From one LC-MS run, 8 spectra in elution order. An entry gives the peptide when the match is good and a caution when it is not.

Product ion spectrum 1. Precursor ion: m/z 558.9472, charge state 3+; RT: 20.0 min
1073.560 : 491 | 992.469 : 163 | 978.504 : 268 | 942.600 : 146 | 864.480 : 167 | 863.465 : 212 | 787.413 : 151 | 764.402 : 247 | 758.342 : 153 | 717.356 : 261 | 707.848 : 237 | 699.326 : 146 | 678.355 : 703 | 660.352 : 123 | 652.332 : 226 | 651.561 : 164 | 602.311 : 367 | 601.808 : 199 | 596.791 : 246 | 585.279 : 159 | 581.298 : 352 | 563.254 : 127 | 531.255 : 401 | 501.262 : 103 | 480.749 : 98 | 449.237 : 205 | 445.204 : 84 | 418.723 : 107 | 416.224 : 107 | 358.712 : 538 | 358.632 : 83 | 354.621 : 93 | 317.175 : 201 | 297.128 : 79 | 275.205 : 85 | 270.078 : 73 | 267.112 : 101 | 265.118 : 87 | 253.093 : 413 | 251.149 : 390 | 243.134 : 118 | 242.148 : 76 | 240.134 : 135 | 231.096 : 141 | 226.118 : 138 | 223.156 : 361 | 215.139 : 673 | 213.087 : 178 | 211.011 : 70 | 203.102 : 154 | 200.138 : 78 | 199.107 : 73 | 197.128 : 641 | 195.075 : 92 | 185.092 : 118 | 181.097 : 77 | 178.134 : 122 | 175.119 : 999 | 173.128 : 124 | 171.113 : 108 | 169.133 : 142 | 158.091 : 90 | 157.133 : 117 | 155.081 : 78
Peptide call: ELETELEDERKQR (confidence 98%)
Molecular formula: C68H115N21O28
Cleavages seen: 8 of 12
Residues the ladder does not order: E1-L2, E9-Q12
Peak labels: [(175.12, "y1+"), (215.14, "a2+"), (358.71, "y5++"), (1073.56, "y8+"), (707.85, "y11-H2O++"), (652.33, "y10++"), (601.81, "y9++"), (243.13, "b2+"), (416.22, "y6++"), (480.75, "y7++"), (158.09, "y1-NH3+")]

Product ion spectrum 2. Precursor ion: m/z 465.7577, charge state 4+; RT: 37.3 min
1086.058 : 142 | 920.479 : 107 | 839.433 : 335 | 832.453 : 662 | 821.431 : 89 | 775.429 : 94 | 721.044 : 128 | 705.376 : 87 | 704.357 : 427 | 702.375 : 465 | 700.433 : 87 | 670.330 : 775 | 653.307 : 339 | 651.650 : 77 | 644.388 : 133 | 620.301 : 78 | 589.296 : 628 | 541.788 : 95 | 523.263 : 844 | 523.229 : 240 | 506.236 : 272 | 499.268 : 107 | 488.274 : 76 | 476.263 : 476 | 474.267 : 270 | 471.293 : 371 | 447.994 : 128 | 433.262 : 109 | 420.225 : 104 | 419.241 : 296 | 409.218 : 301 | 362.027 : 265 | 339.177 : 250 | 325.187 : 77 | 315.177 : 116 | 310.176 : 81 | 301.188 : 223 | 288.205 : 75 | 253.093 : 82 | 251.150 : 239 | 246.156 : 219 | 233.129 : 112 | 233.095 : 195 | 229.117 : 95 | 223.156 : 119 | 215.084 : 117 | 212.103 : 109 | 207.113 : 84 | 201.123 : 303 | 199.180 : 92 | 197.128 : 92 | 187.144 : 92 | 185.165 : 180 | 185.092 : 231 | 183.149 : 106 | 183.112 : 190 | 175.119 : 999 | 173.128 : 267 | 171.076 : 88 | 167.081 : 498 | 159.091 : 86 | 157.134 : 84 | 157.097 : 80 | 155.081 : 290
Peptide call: unassigned

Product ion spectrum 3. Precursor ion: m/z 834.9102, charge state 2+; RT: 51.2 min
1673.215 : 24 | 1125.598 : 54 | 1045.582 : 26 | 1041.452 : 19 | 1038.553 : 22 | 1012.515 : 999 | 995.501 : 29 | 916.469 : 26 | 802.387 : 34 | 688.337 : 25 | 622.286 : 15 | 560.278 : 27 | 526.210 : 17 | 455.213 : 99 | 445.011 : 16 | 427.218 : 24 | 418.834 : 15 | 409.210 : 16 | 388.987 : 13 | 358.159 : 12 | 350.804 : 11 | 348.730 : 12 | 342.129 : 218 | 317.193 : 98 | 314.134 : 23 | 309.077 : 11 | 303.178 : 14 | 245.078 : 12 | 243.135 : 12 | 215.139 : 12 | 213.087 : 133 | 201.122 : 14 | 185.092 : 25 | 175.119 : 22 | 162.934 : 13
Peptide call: TTPDELPLNQGADAAR (confidence 90%)
Molecular formula: C69H113N21O27
Cleavages seen: 7 of 15
Residues the ladder does not order: T1-E5, P7-L8, G11-D13
Peak labels: [(1012.52, "y10+"), (342.13, "internal-PDE"), (213.09, "internal-PD"), (455.21, "internal-PDEL"), (317.19, "y3+"), (1125.60, "y11+"), (802.39, "y8+"), (560.28, "y6+"), (688.34, "y7+"), (185.09, "b2-H2O+"), (314.13, "internal-TPD"), (175.12, "y1+"), (526.21, "b5-H2O+"), (358.16, "internal-DEL"), (245.08, "internal-DE"), (243.14, "internal-EL"), (215.14, "internal-EL-CO")]

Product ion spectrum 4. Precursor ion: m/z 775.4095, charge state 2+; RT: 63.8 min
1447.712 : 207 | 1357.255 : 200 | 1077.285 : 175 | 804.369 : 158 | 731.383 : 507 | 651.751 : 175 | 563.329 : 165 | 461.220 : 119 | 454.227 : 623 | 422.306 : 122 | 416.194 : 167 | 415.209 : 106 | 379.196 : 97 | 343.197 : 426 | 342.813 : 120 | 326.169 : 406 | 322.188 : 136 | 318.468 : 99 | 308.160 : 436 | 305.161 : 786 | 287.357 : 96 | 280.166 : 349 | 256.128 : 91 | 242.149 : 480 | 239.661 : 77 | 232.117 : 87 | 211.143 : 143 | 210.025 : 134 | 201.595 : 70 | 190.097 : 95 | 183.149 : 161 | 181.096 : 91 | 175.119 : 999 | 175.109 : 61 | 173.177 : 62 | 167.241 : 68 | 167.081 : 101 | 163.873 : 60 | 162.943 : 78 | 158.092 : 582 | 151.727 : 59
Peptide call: unassigned

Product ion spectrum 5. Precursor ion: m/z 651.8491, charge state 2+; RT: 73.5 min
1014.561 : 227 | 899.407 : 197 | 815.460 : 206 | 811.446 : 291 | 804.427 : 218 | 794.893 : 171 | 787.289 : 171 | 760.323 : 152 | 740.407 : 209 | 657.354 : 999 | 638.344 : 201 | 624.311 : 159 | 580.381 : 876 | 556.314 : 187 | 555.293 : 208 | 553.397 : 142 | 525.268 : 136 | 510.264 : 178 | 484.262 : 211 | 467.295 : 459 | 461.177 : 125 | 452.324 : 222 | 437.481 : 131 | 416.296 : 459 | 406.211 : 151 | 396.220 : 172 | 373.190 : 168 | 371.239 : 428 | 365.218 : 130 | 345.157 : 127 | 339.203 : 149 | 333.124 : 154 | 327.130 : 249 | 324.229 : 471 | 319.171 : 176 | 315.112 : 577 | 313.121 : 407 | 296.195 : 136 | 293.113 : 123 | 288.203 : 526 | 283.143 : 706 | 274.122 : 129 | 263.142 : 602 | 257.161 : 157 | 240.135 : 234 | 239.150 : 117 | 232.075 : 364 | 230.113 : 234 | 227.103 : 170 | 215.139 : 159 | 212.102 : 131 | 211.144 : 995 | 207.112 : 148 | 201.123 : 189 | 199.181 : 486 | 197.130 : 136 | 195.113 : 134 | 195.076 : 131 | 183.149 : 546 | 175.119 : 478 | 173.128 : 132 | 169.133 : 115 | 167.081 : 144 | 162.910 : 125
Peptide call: not identified

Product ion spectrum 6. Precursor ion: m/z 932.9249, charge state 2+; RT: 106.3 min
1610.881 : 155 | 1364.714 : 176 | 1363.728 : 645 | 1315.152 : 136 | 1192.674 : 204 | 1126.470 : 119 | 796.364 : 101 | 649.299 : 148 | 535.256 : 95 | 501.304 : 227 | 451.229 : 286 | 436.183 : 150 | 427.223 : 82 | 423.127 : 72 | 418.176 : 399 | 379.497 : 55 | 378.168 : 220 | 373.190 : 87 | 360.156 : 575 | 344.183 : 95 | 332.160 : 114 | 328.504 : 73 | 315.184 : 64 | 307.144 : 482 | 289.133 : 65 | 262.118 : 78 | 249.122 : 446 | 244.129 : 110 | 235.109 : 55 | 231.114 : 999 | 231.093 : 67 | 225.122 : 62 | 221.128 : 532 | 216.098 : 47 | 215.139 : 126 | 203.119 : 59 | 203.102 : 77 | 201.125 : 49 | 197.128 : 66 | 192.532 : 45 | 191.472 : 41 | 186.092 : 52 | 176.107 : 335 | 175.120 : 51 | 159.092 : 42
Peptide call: no confident match

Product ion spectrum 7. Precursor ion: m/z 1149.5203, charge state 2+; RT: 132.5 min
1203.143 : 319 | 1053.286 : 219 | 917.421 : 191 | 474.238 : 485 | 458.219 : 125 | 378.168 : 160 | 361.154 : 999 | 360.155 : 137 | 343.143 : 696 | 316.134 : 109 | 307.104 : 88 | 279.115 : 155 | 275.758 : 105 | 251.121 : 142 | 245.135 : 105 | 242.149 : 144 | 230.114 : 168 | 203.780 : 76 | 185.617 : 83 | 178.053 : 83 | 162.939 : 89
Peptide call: no peptide assigned

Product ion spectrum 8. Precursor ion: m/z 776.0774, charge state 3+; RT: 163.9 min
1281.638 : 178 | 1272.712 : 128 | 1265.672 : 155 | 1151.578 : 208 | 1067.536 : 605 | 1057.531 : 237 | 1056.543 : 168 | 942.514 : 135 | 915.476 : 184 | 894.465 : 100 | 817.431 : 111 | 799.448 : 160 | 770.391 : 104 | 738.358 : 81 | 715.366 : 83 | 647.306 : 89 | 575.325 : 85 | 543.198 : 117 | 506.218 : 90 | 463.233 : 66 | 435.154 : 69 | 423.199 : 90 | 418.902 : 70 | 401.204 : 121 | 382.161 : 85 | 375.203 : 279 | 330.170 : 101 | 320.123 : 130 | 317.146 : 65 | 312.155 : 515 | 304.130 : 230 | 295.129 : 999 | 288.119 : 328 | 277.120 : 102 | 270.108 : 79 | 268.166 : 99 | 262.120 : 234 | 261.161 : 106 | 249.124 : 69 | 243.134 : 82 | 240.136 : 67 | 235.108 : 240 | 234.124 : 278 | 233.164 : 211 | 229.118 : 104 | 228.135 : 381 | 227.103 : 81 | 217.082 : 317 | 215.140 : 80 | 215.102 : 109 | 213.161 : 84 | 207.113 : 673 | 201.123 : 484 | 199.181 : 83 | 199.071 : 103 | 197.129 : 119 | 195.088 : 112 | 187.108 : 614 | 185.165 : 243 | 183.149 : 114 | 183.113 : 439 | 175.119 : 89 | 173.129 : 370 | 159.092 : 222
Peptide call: ISEASDAKLKEVVLNFLSSFE (confidence 90%)
Molecular formula: C105H168N24O35
Cleavages seen: 7 of 20
Residues the ladder does not order: I1-S2, S5-L9, K10-N15, F16-S18, F20-E21
Peak labels: [(295.13, "y2+"), (312.16, "b3-H2O+"), (201.12, "b2+"), (183.11, "b2-H2O+"), (173.13, "a2+"), (288.12, "internal-SEA"), (375.20, "internal-LNF"), (915.48, "b9+"), (799.45, "b15++"), (401.20, "b4+"), (770.39, "p-NH3+++"), (277.12, "y2-H2O+"), (330.17, "b3+"), (382.16, "y3+"), (270.11, "internal-SEA-H2O")]

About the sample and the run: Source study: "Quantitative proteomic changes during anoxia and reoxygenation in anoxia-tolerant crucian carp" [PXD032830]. Sample conditions: organism: Carassius carassius. The protein sample was treated with trypsin for digestion. Source instrument: Q Exactive.